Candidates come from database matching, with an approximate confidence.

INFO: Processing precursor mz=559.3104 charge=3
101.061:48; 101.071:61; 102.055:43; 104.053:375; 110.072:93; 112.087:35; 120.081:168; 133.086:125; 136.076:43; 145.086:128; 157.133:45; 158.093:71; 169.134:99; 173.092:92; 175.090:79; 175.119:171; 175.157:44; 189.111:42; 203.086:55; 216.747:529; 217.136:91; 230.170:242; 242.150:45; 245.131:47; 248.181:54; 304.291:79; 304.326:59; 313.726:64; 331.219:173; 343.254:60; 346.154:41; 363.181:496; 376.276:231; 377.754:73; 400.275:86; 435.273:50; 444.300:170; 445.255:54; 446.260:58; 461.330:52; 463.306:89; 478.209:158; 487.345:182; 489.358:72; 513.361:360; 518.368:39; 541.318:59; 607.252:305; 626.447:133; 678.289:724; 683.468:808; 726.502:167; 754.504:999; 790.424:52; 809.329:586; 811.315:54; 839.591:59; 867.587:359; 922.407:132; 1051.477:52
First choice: [TMT6plex]-LGLLGALMAEDGMR (very strong)
Elemental formula: C69[13C]4H127N18[15N]O21S2; Precursor error: +5.6 ppm; Explained intensity: 66%; Protein match: SUMO specific peptidase 3 (Senp3, A0A8I6AGU4); Protein positions: 191-204; Protein's organism: Rattus norvegicus; Measured neutral mass: 1674.909 Da; Residues the ladder does not order: G12-M13
Fragment matches: b6 (754.504); b5 (683.468); y6 (678.289); y7 (809.329); y3 (363.181); immonium M (104.053); b3 (513.361); b7 (867.587); y5 (607.252); whole tag (230.170); y1 (175.119); y4 (478.209); b4 (626.447); y8 (922.407); int LM-CO (217.136); b2 (400.275); int MA-CO (175.090); y1-NH3 (158.093); b1 (343.254); a7 (839.591); int MA (203.086); int LM (245.131); int LGA (242.150); immonium E (102.055); y3-NH3 (346.154); immonium R-NH3 (112.087)

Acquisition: The sample is from Rattus norvegicus. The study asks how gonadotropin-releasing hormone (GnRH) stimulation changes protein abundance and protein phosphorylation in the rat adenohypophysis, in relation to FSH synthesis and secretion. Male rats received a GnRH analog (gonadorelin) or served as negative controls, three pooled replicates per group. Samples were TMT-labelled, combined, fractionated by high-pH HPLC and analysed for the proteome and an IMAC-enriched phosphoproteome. Conditions of this sample: material: adenohypophysis; multiplexed conditions: negative control and GnRH (gonadorelin) treated. Proteolysis: trypsin. The mass spectrometer used was Q Exactive HF, with HCD as the fragmentation method.